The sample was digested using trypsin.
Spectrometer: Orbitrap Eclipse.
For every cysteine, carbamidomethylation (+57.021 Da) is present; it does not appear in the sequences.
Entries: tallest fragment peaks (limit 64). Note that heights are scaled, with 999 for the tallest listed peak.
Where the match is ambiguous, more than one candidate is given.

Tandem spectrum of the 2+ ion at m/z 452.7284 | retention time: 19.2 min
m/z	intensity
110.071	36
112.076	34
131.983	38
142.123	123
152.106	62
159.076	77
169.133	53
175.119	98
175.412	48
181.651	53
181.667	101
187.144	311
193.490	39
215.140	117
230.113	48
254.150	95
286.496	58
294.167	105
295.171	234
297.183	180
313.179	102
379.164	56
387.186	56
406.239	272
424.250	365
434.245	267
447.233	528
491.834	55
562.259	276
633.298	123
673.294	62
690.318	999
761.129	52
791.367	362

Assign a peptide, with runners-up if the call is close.
LTGADSGAGR - 0.99

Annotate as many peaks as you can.
175.119: y1; 447.233: y5; 562.259: y6; 633.298: y7; 690.318: y8; 791.367: y9; 215.140: b2; 673.294: y8-NH3; 387.186: y9-H2O^2+; 254.150: b3-H2O; 187.144: a2; 159.076: int. TG; 230.113: int. TGA

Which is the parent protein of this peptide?
Coenzyme A biosynthesis bifunctional protein CoaBC (coaBC, P9WNZ1), residues 157 to 166.

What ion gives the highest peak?
That peak, m/z 690.318, is y8: the last 8 residues (GADSGAGR), charge 1+.